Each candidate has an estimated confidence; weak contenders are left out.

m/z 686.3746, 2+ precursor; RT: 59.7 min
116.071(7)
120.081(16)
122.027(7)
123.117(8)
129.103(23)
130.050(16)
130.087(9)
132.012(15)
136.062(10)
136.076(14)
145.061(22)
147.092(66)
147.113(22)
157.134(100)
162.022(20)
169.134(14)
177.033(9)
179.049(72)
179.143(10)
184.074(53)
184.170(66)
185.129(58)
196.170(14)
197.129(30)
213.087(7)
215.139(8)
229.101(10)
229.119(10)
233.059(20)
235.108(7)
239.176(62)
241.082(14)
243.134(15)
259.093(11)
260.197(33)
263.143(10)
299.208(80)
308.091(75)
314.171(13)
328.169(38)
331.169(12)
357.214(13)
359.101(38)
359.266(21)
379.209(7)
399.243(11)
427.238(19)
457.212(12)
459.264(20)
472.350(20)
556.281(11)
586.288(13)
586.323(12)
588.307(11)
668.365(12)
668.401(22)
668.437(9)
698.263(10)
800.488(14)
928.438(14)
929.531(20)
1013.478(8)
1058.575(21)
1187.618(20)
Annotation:
129.10	y1-H2O+
130.09	y1-NH3+
147.11	y1+
157.13	a2+
185.13	b2+
260.20	y2+
314.17	b3+
359.27	y3+
472.35	y4+
668.44	y6-NH3+
800.49	y7+
929.53	y8+
1013.48	b9+
1058.58	y9+
1187.62	y10+
Best hit: ALEEEDNVLVLK - very high
Elemental formula: C60H102N14O22
Theoretical neutral mass: 1370.7293 Da
Intensity explained: 27%
Backbone bonds with an ion: 8 of 11
Species: Mus musculus
Observed mass: 1370.735 Da

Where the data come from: The sample material stems from Mus musculus. Protease treatment was omitted before the peptides were measured. Fragment ions were generated by HCD.